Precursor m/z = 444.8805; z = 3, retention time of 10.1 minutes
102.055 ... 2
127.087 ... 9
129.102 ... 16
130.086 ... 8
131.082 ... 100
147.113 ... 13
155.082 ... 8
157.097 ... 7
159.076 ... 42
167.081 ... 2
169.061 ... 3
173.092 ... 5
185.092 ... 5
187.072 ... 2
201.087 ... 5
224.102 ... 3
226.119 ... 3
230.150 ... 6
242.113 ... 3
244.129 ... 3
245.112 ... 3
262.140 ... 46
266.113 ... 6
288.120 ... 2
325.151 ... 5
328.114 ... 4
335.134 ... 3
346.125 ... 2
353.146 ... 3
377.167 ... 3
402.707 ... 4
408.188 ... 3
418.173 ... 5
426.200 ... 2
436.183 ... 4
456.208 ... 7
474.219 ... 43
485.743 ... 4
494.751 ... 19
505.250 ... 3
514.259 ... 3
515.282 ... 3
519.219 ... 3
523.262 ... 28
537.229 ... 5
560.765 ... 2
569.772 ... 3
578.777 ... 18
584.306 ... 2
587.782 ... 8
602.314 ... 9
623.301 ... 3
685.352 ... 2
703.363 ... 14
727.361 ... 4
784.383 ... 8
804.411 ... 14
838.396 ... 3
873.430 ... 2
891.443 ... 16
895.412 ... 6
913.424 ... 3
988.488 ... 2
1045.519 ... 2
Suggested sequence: SAEGPSTTKPDDK
Confidence in the match: confident
Not ruled out: none found
Elemental formula: C54H89N15O24; Calculated monoisotopic mass: 1331.6205 Da; Intensity explained: 87%; Observed mass: 1331.620 Da
Peak labels: Imm-E at 102.055; int. GP-28 at 127.087; y1-18 at 129.102; y1-17 at 130.086; a2 at 131.082; y1 at 147.113; int. GP at 155.082; int. PS-28 at 157.097; b2 at 159.076; int. PS-18 at 167.081; int. EG-18 at 169.061; int. AE-28 at 173.092; int. PS at 185.092; int. EG at 187.072; int. AE at 201.087; int. GPS-18 at 224.102; int. TK at 230.150; int. GPS at 242.113; y2-18 at 244.129; y2-17 at 245.112; y2 at 262.140; b3 at 288.120; int. PDD at 328.114; y3 at 377.167; y7(2+) at 402.707; y4-18 at 456.208; y4 at 474.219; y9-18(2+) at 485.743; y9(2+) at 494.751; y10-18(2+) at 514.259; int. PSTTK at 515.282; y10(2+) at 523.262; y11-18(2+) at 578.777; y5-18 at 584.306; y11(2+) at 587.782; y5 at 602.314; y12(2+) at 623.301; y6-18 at 685.352; y6 at 703.363; y7 at 804.411; y8-18 at 873.430; y8 at 891.443; y9 at 988.488; y10 at 1045.519

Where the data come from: Experimental condition: run type: standard. The data were collected using HCD fragmentation. Origin: chemical peptide synthesis.